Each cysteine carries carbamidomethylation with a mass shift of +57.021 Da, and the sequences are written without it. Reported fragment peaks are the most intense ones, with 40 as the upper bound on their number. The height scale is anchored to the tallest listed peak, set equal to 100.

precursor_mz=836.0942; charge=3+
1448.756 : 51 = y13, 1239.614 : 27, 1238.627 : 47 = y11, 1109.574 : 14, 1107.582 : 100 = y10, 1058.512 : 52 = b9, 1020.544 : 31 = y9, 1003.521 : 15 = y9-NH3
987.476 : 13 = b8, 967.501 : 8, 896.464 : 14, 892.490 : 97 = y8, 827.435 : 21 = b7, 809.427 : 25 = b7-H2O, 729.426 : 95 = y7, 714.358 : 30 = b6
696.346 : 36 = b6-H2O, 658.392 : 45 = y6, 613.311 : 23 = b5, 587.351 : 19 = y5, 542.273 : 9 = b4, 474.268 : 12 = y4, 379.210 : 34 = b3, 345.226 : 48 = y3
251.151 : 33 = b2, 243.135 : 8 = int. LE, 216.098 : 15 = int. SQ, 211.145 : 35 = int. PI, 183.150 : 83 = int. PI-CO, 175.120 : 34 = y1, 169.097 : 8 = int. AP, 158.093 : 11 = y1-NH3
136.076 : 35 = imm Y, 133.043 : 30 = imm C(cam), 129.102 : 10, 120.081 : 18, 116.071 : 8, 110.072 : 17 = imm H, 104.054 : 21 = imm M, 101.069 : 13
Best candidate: LHQYATICAPIMSQYAALEGLR (confidence 99%)
Molecular formula: C111H176N30O32S2
Theoretical neutral mass: 2505.2508 Da
Precursor mass error: +4.0 ppm
Explained intensity: 91%
Bonds covered: 18 of 21

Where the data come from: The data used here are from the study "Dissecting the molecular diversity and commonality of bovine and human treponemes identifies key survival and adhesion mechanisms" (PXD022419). Recorded for this sample: material: cell pellet. Peptides were produced with trypsin as the protease. Measured on Q Exactive.